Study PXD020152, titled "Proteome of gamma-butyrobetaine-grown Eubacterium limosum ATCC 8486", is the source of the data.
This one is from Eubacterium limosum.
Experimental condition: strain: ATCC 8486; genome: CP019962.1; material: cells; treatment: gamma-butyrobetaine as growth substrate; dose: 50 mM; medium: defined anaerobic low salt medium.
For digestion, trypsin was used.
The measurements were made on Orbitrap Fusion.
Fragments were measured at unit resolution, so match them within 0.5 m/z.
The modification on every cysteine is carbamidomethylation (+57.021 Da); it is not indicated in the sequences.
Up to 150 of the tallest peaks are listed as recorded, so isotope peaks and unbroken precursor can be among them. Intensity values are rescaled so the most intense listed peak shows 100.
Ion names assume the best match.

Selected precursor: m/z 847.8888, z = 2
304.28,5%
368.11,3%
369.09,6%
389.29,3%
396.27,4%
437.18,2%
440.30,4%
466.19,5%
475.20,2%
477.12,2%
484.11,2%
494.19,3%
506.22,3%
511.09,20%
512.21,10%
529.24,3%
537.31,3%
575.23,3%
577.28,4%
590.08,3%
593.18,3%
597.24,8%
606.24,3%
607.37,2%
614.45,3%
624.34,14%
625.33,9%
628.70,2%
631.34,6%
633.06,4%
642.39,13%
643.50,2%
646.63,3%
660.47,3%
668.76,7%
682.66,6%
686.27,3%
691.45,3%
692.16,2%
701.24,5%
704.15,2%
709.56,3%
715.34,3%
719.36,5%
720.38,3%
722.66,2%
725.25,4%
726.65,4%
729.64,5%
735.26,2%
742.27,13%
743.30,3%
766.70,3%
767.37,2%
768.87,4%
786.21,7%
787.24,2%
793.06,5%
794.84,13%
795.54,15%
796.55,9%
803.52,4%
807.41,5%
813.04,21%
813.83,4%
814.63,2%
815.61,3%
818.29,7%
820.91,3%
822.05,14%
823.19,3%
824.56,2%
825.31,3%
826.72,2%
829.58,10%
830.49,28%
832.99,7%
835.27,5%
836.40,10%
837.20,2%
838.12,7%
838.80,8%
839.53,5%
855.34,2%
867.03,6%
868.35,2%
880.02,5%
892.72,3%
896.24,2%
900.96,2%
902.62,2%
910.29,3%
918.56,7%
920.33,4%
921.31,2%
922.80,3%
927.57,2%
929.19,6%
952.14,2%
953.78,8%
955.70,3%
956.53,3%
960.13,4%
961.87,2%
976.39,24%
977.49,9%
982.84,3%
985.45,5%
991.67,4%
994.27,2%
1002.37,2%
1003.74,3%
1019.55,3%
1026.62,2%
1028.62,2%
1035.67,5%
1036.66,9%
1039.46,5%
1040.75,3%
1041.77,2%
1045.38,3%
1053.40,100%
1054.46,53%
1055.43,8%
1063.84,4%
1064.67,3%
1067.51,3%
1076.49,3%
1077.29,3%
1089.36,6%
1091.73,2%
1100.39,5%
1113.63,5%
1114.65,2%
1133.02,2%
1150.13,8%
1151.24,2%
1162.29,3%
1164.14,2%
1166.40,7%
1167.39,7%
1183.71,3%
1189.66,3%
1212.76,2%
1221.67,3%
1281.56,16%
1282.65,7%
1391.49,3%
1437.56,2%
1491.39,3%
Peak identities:
ion	m/z
y2	304.28
y5	742.27
y6	855.34
y8	1053.40
y10	1281.56
b5	529.24
b6	642.39
b10	1113.63
b4-H2O	396.27
b5-H2O	511.09
b6-H2O	624.34
b6 13C	643.50
y5 13C	743.30
y8 13C	1054.46
b10 13C	1114.65
y10 13C	1282.65
What it could be: {"ENGIDIPTLCYDER": "secure"}
Modified residues: only the fixed ones
Elemental formula: C71H111N19O27S
Calculated mass: 1693.7618 Da
Share of listed intensity explained: 30%
Backbone bonds with an ion: 7 of 13
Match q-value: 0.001